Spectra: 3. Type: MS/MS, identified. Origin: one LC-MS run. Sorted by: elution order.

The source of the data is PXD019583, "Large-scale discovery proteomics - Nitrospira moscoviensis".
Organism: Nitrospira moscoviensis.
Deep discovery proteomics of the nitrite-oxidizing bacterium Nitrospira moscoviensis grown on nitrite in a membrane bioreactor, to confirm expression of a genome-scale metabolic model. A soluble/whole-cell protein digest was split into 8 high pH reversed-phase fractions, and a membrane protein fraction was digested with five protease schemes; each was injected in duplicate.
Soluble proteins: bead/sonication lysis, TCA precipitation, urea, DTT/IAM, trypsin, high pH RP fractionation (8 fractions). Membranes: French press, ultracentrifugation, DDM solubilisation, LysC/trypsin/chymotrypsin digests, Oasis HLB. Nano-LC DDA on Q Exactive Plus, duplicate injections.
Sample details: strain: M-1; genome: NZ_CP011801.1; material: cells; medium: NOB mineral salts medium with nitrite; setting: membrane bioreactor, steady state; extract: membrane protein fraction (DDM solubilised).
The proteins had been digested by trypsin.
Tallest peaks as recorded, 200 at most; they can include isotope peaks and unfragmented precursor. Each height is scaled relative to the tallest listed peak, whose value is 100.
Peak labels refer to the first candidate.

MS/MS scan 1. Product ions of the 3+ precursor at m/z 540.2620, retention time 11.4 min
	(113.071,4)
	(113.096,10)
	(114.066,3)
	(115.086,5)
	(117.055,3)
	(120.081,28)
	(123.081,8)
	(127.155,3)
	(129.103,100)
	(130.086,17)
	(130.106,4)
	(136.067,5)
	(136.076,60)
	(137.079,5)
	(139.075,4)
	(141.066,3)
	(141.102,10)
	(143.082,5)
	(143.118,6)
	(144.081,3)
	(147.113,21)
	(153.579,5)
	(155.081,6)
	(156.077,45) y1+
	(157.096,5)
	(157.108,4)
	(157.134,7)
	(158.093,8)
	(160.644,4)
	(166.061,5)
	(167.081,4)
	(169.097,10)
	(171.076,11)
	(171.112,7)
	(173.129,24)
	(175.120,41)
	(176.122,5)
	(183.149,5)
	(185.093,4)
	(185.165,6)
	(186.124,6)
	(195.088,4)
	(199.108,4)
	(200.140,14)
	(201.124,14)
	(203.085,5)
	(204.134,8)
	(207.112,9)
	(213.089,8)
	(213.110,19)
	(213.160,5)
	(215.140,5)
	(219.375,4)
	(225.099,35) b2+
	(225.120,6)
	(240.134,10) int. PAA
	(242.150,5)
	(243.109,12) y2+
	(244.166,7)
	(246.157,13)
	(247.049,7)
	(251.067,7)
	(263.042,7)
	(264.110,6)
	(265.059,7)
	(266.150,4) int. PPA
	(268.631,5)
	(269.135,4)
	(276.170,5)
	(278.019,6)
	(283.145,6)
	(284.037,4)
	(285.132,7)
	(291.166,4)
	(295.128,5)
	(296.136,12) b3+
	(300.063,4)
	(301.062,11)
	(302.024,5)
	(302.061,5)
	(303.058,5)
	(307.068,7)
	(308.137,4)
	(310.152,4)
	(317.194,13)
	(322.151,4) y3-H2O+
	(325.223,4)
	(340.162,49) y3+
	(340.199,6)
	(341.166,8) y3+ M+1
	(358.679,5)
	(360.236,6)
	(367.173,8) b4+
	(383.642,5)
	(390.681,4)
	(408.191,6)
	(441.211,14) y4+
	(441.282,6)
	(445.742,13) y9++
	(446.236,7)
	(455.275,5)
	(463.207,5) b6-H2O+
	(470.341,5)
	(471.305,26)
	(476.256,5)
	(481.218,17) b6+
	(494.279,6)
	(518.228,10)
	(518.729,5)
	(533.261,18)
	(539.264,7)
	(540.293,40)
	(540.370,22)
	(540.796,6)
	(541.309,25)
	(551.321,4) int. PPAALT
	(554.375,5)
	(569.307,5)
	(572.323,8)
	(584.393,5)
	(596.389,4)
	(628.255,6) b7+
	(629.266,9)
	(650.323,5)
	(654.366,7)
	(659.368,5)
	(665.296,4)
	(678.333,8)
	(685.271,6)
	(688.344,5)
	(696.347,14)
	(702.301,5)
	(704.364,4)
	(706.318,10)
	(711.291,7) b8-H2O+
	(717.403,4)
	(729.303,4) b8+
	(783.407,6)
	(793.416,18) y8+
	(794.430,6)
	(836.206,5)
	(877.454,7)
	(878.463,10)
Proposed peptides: {"SHAAGGM[Oxidation]TPPAALTPSH": "99%"}
Monoisotopic mass: 1617.7569 Da
Precursor error: +4.5 ppm
Backbone bonds with an ion: 11 of 16
Order not shown by the fragments: S1-H2, P10-L13

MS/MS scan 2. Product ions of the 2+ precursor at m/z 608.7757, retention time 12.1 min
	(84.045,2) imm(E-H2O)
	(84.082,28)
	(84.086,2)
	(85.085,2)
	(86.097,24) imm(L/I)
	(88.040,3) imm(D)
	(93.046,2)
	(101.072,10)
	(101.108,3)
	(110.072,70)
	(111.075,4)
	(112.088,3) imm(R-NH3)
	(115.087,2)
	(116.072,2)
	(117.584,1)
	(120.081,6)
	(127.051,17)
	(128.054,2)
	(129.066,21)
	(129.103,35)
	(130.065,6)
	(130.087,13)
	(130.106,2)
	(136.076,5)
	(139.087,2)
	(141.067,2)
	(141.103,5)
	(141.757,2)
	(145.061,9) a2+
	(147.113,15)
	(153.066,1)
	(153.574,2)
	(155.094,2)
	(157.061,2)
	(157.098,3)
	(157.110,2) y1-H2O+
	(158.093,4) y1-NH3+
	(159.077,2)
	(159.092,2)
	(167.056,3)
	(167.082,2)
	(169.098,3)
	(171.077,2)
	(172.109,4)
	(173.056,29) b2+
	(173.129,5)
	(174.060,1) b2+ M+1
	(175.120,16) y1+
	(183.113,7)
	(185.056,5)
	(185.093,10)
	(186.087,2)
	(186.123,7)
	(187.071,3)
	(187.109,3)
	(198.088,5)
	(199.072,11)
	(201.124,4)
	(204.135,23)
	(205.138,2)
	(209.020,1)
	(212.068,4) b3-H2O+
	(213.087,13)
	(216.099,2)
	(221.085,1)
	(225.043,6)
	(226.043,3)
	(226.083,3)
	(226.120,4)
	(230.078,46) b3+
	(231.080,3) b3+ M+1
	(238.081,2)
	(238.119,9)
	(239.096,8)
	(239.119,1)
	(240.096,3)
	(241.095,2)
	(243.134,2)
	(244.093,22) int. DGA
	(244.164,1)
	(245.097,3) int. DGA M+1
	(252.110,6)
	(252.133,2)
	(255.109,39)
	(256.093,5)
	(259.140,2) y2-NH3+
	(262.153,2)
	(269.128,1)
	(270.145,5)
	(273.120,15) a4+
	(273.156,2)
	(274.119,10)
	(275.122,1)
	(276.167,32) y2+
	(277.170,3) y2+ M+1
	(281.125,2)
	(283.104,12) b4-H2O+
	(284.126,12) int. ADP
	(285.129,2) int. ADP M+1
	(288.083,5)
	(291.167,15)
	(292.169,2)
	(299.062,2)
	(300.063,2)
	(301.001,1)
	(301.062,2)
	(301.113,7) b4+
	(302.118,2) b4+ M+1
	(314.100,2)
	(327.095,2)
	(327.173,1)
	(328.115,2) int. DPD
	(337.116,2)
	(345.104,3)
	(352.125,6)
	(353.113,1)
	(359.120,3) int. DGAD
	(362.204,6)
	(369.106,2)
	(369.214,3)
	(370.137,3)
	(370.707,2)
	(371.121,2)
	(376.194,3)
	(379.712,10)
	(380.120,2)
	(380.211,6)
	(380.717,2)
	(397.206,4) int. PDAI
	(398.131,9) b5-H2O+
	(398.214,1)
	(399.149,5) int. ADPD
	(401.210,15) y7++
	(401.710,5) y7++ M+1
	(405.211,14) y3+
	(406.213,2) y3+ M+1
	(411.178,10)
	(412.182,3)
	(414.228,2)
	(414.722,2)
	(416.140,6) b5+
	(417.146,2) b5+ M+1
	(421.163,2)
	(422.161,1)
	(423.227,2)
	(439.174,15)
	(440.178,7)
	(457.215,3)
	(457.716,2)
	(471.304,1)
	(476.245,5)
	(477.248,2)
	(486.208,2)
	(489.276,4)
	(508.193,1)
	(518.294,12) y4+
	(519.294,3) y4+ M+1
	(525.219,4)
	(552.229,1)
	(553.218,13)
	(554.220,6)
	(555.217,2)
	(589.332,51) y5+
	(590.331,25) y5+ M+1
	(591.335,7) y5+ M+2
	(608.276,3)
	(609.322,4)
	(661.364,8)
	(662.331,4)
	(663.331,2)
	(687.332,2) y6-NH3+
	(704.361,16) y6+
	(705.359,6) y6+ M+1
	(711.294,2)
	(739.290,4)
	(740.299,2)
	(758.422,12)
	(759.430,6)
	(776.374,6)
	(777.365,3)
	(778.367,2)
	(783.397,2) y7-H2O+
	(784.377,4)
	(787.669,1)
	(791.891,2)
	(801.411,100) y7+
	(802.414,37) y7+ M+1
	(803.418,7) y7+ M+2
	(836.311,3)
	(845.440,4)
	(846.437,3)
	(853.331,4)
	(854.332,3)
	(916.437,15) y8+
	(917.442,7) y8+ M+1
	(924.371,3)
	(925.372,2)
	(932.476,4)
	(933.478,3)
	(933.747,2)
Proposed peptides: {"GDGADPDAIETR": "99%"}
Monoisotopic mass: 1215.5368 Da
Precursor error: +0.1 ppm
Backbone bonds with an ion: 10 of 11
Order not shown by the fragments: G1-D2

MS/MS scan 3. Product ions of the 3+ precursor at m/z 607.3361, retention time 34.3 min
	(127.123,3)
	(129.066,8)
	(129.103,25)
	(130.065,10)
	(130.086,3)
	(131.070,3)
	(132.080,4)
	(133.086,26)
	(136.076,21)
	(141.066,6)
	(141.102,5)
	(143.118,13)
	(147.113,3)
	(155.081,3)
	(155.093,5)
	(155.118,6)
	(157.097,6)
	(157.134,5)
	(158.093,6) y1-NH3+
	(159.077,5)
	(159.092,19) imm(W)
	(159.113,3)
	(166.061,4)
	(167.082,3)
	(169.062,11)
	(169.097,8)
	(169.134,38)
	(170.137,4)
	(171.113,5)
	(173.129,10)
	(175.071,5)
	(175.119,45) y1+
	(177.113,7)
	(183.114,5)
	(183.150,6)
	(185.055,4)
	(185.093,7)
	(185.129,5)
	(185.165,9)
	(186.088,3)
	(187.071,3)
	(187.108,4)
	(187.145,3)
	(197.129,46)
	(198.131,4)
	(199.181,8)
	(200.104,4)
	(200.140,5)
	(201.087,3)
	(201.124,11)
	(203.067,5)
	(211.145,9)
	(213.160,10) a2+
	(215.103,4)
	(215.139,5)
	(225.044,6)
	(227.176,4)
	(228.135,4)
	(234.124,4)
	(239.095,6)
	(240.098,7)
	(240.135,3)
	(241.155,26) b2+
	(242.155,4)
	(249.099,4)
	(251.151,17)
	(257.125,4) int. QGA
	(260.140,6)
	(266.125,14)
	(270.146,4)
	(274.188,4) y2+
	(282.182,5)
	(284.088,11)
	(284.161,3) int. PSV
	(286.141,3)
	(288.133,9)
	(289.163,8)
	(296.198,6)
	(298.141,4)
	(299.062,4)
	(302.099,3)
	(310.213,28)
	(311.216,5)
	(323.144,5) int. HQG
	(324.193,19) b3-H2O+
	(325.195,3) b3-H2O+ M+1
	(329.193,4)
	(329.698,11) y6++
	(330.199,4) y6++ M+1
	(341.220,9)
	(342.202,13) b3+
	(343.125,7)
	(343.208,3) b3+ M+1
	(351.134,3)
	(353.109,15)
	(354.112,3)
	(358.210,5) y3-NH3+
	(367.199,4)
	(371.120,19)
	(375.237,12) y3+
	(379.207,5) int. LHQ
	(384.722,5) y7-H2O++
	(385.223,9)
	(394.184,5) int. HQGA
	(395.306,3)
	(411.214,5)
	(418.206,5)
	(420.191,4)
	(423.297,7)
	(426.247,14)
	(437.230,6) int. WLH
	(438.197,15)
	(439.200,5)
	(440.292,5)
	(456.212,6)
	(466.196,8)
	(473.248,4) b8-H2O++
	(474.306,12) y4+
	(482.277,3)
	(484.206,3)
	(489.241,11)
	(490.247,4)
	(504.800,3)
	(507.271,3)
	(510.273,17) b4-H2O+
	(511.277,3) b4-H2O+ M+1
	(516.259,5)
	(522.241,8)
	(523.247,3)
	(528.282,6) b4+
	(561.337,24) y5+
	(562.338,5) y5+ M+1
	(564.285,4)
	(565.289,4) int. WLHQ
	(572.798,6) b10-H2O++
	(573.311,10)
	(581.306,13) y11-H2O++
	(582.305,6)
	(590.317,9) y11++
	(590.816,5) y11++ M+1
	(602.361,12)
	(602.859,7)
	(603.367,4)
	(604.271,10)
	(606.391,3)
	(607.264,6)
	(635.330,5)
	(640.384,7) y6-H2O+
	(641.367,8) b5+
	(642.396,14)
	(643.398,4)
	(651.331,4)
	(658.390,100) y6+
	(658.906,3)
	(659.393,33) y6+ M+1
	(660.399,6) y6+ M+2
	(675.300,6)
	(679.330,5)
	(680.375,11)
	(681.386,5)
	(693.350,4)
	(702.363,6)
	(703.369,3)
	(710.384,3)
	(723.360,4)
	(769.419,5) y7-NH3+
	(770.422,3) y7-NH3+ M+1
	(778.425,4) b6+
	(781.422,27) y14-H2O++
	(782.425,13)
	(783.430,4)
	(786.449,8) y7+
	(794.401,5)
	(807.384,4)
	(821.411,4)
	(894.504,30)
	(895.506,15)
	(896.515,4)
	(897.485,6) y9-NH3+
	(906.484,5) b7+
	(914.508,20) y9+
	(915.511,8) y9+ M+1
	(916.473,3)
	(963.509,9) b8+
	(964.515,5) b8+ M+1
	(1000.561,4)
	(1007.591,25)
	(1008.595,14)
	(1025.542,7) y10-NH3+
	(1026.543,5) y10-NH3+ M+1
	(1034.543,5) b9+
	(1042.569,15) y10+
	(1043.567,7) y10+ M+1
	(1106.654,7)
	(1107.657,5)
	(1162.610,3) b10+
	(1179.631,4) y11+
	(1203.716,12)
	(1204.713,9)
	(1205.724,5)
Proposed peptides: {"[Formyl]-VLTWLHQGAQPSVTVR": "85%"}
Monoisotopic mass: 1818.9741 Da
Precursor error: +6.8 ppm
Backbone bonds with an ion: 14 of 15
Order not shown by the fragments: V1-L2